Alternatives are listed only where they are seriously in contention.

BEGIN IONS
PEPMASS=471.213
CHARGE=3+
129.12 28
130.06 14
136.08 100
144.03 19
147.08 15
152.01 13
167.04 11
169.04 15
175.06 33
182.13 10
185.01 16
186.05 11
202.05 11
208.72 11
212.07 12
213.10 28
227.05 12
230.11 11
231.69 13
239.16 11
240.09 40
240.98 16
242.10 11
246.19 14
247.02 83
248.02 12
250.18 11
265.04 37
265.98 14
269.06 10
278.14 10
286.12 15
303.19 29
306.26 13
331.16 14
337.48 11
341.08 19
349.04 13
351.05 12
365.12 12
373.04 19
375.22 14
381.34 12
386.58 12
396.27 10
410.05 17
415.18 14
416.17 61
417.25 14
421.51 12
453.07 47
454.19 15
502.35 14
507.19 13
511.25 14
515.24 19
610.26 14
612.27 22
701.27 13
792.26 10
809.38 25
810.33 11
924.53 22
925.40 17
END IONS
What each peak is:
m/z 175.06: y1
m/z 303.19: y2
m/z 416.17: y3
m/z 208.72: y3^2
m/z 515.24: y4
m/z 612.27: y5
m/z 286.12: y2-NH3
m/z 809.38: y7-H3PO4
m/z 265.04: a2
m/z 136.08: Y immonium
m/z 417.25: y3+i
m/z 810.33: y7-H3PO4+i
Suggested sequence: EYPDQS(ph)PVLQR
Certainty: 95%
Lower-ranked matches: EY(ph)PDQSPVLQR, 5%
Same sequence; the site is what is uncertain.
Elemental formula: C58H91N16O23P
Explained intensity: 31%
Bonds covered: 5 of 10
Protein's organism: Mus musculus
Measured neutral mass: 1410.617 Da
Order not fixed by the main ion series: E1-S6

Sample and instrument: The analysed material came from Mus musculus. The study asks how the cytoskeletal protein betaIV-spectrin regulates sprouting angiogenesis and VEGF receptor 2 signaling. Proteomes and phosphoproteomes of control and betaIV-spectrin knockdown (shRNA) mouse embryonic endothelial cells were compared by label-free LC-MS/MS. Spectrometer: Orbitrap Fusion Lumos. Low-resolution MS/MS; allow 0.5 m/z on fragment masses.